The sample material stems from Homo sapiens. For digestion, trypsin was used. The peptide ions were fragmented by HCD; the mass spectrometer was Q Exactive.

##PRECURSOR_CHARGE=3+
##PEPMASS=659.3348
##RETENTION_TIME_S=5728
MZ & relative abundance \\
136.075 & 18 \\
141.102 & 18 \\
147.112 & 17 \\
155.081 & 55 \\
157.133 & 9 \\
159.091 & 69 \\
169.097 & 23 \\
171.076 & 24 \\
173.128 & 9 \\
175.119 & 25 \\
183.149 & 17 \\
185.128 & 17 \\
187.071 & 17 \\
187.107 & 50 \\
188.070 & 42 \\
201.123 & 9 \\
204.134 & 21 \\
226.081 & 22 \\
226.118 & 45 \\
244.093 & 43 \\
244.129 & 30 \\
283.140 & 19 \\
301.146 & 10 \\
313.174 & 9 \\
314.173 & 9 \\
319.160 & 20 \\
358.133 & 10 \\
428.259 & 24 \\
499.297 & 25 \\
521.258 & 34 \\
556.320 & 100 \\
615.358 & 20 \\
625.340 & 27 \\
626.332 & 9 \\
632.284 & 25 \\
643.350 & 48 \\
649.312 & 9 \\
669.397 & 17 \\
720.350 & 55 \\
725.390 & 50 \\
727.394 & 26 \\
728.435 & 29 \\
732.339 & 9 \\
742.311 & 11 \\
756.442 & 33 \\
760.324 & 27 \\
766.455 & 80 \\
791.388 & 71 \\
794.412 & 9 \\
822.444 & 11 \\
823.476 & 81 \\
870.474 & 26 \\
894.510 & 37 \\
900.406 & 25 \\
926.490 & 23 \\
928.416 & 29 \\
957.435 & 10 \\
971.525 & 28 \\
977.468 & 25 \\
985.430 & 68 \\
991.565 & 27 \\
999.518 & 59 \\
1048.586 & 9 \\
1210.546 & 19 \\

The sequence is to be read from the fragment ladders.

Precursor (3+) at m/z 659.3348: neutral mass 1974.983 Da.

y ladder, starting at 19.018 for water plus a proton, read from the C-terminus:
y1 147.112: +128.094 = K
y2 204.134: +57.022 = G
y3 319.160: +115.026 = D
y5 521.258: +202.098 = tentatively T + T
y6 649.312: +128.054 = Q
y7 720.350: +71.038 = A
y8 791.388: +71.038 = A
y9 977.468: +186.080 = W
Between the last y ion and the whole peptide (MH+): 998.52 = an unassigned stretch

b ions: N-terminus first, starting mass one proton (1.007):
b ion 428.259: +427.252 = an unassigned stretch
b ion 556.320: +128.061 = Q
b ion 643.350: +87.030 = S
b ion 756.442: +113.092 = L/I
b ion 870.474: +114.032 = N
b ion 999.518: +129.044 = E

The steps fix [gap 427.252]QSLNEWAAQ[gap 202.098]DGK, where a mass stands for residues that they leave open. Each L may be isoleucine.

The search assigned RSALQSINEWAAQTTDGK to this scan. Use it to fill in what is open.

RSAL accounts for the 427.252 gap (calc. 427.254).
TT accounts for the 202.098 gap (calc. 202.095).
Peptide mass: 1974.976 Da (calculated).

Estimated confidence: 99%
Labelled peaks:
- y1, 147.112
- W immonium, 159.091
- y2-NH3, 187.107
- y2, 204.134
- y3-H2O, 301.146
- b6-H2O++, 313.174
- y3, 319.160
- b4, 428.259
- y5, 521.258
- b5, 556.320
- a6, 615.358
- b6-H2O, 625.340
- y6-NH3, 632.284
- b6, 643.350
- y6, 649.312
- y7, 720.350
- a7, 728.435
- b7, 756.442
- y8, 791.388
- b8, 870.474
- a9, 971.525
- y9, 977.468
- b9, 999.518